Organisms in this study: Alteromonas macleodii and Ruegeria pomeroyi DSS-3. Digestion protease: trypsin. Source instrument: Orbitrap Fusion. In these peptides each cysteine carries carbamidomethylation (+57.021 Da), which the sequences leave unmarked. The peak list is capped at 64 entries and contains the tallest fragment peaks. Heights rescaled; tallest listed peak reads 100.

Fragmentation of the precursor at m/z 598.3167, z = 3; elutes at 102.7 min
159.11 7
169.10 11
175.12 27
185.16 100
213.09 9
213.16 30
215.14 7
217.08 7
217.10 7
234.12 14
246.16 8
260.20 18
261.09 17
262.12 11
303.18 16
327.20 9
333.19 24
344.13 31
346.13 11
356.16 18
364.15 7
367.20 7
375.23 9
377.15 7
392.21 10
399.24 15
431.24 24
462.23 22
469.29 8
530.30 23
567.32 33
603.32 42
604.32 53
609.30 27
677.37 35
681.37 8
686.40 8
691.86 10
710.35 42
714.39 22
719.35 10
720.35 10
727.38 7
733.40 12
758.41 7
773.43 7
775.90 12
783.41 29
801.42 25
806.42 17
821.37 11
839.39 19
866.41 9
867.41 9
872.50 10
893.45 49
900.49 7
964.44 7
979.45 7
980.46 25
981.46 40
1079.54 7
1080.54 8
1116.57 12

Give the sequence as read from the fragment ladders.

From precursor m/z 598.3167 and charge 3+, the neutral mass comes to 1791.928 Da.

For the y series, read from the C-terminus and start from water plus a proton (19.018):
y1 175.12: +156.10 = R
y2 246.16: +71.04 = A
y3 303.18: +57.02 = G
y4 431.24: +128.06 = Q
y5 530.30: +99.06 = V
y6 677.37: +147.07 = F
y7 806.42: +129.05 = E
y8 893.45: +87.03 = S
y ion 1079.54: +186.09 = a gap that may be W, or S + V (this step gives no order)
Last y ion to MH+: 713.40 = a gap (residues unknown)

From a start of one proton (1.007), the b ions read from the N-terminal end:
b ion 399.24: +398.23 = a gap (residues unknown)
b ion 567.32: +168.08 = a gap that may be A + P (this step gives no order)
b ion 714.39: +147.07 = F
b ion 801.42: +87.03 = S
b ion 900.49: +99.07 = V
b ion 1116.57: +216.08 = a gap that may be D + T, or E + S (this step gives no order)

Sequence with mass gaps: <gap 398.23><gap 168.08>FSVSEFVQGAR.

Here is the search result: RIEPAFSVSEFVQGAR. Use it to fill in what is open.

- RIE: calculated 398.228, observed 398.23
- PA: calculated 168.090, observed 168.08
The peptide's calculated mass is 1791.927 Da.

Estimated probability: 99%
Explained peaks:
y1 175.12
y2 246.16
y3 303.18
SEF internal 364.15
b7-H2O++ 392.21
b3 399.24
y4 431.24
y5 530.30
b5 567.32
y6 677.37
a6 686.40
b6 714.39
a7 773.43
b7-H2O 783.41
b7 801.42
y7 806.42
a8 872.50
y8 893.45
b8 900.49
y10 1079.54
y10 13C 1080.54
b10 1116.57